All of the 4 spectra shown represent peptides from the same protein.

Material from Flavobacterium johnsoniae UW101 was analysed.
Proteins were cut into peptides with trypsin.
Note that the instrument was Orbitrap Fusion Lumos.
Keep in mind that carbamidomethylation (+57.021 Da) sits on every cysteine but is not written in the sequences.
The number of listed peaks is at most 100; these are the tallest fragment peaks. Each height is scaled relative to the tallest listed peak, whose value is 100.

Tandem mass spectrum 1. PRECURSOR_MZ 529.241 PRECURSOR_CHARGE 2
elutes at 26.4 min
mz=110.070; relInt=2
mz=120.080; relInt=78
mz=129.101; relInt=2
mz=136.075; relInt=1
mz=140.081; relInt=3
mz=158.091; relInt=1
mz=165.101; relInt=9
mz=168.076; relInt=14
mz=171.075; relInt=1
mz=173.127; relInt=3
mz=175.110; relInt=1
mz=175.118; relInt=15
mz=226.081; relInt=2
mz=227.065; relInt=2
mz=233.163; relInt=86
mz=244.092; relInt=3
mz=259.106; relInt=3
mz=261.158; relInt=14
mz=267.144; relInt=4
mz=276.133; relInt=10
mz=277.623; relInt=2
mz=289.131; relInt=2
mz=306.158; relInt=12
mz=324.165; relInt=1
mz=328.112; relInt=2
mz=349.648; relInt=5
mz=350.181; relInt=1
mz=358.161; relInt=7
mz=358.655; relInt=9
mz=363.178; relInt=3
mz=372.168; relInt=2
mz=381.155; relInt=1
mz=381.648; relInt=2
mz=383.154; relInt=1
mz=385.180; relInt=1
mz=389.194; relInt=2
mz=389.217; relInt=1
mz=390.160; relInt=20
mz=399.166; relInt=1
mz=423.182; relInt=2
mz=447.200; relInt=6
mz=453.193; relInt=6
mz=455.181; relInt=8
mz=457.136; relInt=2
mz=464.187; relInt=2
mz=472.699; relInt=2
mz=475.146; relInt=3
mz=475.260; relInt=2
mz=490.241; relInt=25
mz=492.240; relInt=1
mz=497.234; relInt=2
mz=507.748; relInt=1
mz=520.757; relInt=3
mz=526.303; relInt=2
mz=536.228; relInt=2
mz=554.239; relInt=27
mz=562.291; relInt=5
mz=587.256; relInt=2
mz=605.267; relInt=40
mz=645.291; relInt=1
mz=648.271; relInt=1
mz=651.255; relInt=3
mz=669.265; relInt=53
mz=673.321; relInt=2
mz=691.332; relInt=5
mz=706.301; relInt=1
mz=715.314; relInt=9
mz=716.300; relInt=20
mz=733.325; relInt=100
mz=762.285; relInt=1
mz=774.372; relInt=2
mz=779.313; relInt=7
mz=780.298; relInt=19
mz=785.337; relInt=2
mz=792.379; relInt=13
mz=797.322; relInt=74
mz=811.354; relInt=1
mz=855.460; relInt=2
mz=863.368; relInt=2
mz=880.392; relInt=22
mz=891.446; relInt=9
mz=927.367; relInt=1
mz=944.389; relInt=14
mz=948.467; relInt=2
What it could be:
  LFQDTM[+15.9949]MR, 0.99
Peak labels: 175.118: y1 | 306.158: y2 | 453.193: y3 | 554.239: y4 | 277.623: y4++ | 669.265: y5 | 797.322: y6 | 399.166: y6++ | 944.389: y7 | 472.699: y7++ | 261.158: b2 | 389.217: b3 | 158.091: y1-NH3 | 289.131: y2-NH3 | 389.194: y3-CH4SO | 490.241: y4-CH4SO | 536.228: y4-H2O | 605.267: y5-CH4SO | 651.255: y5-H2O | 733.325: y6-CH4SO | 779.313: y6-H2O | 780.298: y6-NH3 | 390.160: y6-H2O++ | 880.392: y7-CH4SO | 927.367: y7-NH3 | 464.187: y7-NH3++ | 233.163: a2 | 244.092: QD internal | 276.133: FQ internal | 120.080: imm(F)

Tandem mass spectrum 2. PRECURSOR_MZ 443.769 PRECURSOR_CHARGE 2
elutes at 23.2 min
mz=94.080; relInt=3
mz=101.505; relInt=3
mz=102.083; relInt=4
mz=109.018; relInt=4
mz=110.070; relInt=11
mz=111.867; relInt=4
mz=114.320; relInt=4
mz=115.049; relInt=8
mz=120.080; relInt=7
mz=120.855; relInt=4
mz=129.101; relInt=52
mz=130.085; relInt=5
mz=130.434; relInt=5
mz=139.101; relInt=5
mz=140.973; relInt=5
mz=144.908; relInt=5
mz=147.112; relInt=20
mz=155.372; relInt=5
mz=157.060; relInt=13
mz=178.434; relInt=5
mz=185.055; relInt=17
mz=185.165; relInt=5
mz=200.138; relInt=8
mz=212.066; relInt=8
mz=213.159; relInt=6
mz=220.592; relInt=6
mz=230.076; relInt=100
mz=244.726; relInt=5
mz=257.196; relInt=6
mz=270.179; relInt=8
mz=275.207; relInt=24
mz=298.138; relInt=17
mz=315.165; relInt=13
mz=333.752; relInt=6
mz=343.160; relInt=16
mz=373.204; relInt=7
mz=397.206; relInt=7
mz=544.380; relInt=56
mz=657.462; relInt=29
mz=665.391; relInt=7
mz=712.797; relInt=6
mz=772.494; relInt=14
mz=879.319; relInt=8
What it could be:
  NDIKVLGK, 0.98
Peak labels: 147.112: y1 | 544.380: y5 | 657.462: y6 | 772.494: y7 | 230.076: b2 | 343.160: b3 | 129.101: y1-H2O | 130.085: y1-NH3 | 212.066: b2-H2O | 665.391: b6-H2O | 315.165: a3 | 185.165: VL-CO internal | 213.159: VL internal | 270.179: VLG internal

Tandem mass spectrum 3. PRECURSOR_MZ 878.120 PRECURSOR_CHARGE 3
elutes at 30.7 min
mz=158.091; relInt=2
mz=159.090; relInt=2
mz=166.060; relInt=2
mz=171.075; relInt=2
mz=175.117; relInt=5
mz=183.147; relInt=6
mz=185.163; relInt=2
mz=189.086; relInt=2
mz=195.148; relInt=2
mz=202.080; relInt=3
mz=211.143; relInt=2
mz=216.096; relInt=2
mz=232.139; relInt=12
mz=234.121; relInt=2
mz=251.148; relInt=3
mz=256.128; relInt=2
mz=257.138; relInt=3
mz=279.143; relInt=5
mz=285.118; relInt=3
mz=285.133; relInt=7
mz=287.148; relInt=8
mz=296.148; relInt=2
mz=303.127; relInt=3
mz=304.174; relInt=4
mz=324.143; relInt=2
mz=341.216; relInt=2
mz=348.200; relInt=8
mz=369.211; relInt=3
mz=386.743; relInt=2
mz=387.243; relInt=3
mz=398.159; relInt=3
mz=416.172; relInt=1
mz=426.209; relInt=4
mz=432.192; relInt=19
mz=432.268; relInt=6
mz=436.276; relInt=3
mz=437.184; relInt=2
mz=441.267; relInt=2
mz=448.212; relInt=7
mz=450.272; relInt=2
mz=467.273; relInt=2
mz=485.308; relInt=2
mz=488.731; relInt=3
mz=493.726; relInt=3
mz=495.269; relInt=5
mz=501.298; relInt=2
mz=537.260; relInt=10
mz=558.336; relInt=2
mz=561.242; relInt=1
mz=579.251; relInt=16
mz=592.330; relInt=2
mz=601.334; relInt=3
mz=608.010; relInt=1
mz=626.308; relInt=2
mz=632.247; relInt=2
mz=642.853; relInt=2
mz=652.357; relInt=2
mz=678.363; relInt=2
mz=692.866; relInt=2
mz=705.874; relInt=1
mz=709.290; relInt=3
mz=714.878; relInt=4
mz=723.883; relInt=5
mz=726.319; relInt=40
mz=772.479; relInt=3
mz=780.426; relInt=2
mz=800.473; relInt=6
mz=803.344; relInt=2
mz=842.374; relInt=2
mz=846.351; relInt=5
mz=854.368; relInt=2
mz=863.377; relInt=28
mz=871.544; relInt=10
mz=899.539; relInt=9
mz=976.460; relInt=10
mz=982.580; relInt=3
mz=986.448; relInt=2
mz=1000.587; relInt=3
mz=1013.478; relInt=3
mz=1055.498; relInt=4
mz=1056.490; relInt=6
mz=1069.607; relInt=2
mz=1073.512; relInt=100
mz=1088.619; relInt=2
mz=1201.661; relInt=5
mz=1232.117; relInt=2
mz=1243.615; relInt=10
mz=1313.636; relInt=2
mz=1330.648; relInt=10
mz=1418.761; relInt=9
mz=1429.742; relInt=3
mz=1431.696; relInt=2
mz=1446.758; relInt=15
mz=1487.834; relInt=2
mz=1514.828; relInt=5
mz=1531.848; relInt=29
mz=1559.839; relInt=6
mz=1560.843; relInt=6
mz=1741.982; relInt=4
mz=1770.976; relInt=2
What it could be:
  FRKPGTLVTSNTSGIPIHFMSEGR, 0.99
Peak labels: 175.117: y1 | 232.139: y2 | 448.212: y4 | 579.251: y5 | 726.319: y6 | 863.377: y7 | 432.192: y7++ | 976.460: y8 | 488.731: y8++ | 1073.512: y9 | 537.260: y9++ | 1243.615: y11 | 1330.648: y12 | 1431.696: y13 | 304.174: b2 | 432.268: b3 | 800.473: b7 | 899.539: b8 | 450.272: b8++ | 1000.587: b9 | 1201.661: b11 | 601.334: b11++ | 1446.758: b14 | 723.883: b14++ | 1559.839: b15 | 780.426: b15++ | 158.091: y1-NH3 | 216.096: y4-NH3++ | 561.242: y5-H2O | 709.290: y6-NH3 | 846.351: y7-NH3 | 1055.498: y9-H2O | 1056.490: y9-NH3 | 287.148: b2-NH3 | 441.267: b8-H2O++ | 982.580: b9-H2O | 1069.607: b10-H2O | 592.330: b11-H2O++ | 642.853: b12-H2O++ | 1429.742: b14-NH3 | 714.878: b14-H2O++ | 772.479: a7 | 871.544: a8 | 1418.761: a14 | 1531.848: a15 | 171.075: TS-H2O internal | 183.147: IP-CO internal | 189.086: TS internal | 202.080: SN internal | 211.143: IP internal | 251.148: IH internal | 256.128: PGT internal | 257.138: HF-CO internal | 285.118: TSN-H2O internal | 285.133: HF internal | 303.127: TSN internal | 348.200: PIH internal | 369.211: PGTL internal | 416.172: HFM internal | 495.269: PIHF internal | 626.308: PIHFM internal | 1560.843: b15 13C

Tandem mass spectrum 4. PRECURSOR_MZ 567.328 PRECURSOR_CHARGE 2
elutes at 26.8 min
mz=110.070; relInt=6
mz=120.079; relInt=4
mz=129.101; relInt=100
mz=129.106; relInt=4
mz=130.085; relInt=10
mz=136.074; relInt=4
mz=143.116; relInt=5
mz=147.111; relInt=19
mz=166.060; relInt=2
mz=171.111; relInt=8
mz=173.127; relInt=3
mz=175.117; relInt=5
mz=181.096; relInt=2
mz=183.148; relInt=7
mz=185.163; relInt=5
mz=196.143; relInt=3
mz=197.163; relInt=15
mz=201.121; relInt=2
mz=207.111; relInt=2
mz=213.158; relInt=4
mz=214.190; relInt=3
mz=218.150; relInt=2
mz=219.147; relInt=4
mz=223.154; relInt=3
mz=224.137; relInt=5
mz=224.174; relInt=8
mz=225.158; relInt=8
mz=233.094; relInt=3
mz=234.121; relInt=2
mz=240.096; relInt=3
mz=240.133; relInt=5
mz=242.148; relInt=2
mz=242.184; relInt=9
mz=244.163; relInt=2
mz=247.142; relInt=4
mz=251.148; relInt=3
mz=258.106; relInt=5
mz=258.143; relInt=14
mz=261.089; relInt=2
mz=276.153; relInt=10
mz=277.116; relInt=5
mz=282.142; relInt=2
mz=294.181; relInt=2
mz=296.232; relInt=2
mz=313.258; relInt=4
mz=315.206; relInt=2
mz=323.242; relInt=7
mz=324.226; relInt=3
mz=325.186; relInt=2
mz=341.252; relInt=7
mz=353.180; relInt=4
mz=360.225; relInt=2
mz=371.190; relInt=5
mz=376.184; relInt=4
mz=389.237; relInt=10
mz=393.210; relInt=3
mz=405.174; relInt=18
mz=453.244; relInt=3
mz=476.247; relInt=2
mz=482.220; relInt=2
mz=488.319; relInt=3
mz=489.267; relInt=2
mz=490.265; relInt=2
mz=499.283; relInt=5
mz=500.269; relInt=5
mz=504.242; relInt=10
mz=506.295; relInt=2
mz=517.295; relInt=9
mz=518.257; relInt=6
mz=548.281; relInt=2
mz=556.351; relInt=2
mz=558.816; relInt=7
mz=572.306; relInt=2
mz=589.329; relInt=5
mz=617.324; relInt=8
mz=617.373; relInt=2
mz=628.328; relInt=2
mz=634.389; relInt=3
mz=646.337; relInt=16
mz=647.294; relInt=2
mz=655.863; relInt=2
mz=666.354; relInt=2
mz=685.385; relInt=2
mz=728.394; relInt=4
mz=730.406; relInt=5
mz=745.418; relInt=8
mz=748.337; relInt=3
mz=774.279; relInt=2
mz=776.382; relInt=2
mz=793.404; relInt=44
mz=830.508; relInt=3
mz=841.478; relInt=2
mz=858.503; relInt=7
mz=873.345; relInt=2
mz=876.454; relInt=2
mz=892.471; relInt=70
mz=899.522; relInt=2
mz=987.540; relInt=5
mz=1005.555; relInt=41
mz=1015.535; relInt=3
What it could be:
  KLVFEQIEK, 0.99
Peak labels: 147.111: y1 | 276.153: y2 | 389.237: y3 | 517.295: y4 | 646.337: y5 | 793.404: y6 | 892.471: y7 | 1005.555: y8 | 242.184: b2 | 341.252: b3 | 488.319: b4 | 745.418: b6 | 858.503: b7 | 987.540: b8 | 129.101: y1-H2O | 130.085: y1-NH3 | 258.143: y2-H2O | 499.283: y4-H2O | 500.269: y4-NH3 | 628.328: y5-H2O | 776.382: y6-NH3 | 224.174: b2-H2O | 225.158: b2-NH3 | 323.242: b3-H2O | 324.226: b3-NH3 | 728.394: b6-NH3 | 841.478: b7-NH3 | 214.190: a2 | 313.258: a3 | 830.508: a7 | 558.816: p-NH3++ | 185.163: LV-CO internal | 213.158: LV internal | 219.147: VF-CO internal | 240.096: EQ-H2O internal | 242.148: QI internal | 247.142: VF internal | 258.106: EQ internal | 277.116: FE internal | 353.180: EQI-H2O internal | 360.225: LVF internal | 371.190: EQI internal | 376.184: VFE internal | 405.174: FEQ internal | 489.267: LVFE internal | 504.242: VFEQ internal | 518.257: FEQI internal | 120.079: imm(F)

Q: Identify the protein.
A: 3-hydroxyacyl-CoA dehydrogenase, NAD-binding (Fjoh_4753, A5FAL7).

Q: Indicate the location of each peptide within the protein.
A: KLVFEQIEK (116-124), FRKPGTLVTSNTSGIPIHFMSEGR (125-148), LFQDTMMR (562-569), NDIKVLGK (706-713).

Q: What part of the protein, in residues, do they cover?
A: 49 of 796 residues (6%).